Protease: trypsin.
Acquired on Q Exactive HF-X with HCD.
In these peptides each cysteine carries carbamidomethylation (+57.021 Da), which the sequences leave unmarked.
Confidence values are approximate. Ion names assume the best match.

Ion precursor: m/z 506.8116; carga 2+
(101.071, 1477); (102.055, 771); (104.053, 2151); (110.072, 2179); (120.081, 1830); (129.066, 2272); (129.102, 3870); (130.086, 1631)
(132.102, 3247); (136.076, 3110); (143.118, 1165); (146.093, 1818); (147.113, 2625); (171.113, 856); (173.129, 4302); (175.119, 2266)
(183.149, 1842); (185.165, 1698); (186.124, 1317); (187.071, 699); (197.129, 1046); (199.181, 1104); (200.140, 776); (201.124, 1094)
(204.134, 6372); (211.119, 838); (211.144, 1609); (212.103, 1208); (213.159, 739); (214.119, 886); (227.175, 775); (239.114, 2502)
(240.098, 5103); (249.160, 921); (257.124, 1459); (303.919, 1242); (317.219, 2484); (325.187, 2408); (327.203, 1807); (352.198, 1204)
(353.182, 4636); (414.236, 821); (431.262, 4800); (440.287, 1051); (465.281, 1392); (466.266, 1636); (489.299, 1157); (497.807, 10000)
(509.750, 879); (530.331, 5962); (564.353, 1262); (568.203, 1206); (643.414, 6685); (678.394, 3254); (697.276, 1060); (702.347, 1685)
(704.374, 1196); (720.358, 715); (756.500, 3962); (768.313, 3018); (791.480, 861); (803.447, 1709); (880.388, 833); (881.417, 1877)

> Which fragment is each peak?
147.113 (y1 +K), 204.134 (y2 +G), 317.219 (y3 +I), 431.262 (y4 +N), 530.331 (y5 +V), 643.414 (y6 +L), 756.500 (y7 +I), 257.124 (b2 +QQ), 129.102 (y1-H2O), 130.086 (y1-NH3), 186.124 (y2-H2O), 414.236 (y4-NH3), 239.114 (b2-H2O), 240.098 (b2-NH3), 352.198 (b3-H2O), 353.182 (b3-NH3), 465.281 (b4-H2O), 466.266 (b4-NH3), 564.353 (b5-H2O), 678.394 (b6-H2O), 791.480 (b7-H2O), 101.071 (a1), 497.807 (parent-H2O++), 143.118 (int IG-CO), 171.113 (int IG), 185.165 (int LV-CO), 199.181 (int IL-CO), 213.159 (int LV), 214.119 (int VN), 227.175 (int IL), 327.203 (int LVN), 440.287 (int ILVN)

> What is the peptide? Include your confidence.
{"QQILVNIGK": 0.99}

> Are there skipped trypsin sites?
It has none.

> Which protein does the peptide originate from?
Gasdermin-D (Gsdmd, Q9D8T2), residues 312 to 320.

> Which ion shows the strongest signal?
The identity of the m/z 497.807 peak is parent-H2O++: the whole peptide after loss of water.

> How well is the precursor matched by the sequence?
The computed m/z is 506.8111; the error is therefore +1.0 ppm.